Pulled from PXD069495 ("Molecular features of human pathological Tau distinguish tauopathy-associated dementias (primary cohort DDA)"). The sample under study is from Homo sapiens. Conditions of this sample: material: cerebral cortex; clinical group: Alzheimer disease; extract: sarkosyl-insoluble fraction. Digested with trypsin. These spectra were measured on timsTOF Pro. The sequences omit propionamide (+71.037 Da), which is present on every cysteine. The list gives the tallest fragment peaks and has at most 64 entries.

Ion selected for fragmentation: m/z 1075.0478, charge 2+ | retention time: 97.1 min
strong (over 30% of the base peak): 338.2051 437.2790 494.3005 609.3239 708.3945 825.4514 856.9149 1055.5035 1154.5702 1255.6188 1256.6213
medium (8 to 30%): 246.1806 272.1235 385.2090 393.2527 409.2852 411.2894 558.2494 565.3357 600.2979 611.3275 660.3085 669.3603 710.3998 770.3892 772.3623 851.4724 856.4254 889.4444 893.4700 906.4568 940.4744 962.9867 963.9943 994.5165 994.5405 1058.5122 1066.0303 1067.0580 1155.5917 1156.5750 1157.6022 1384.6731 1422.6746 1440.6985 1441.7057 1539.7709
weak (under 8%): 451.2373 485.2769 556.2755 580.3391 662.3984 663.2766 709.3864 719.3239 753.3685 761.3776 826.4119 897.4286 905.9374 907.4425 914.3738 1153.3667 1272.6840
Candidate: no reliable match
Precursor neutral mass: 2148.081 Da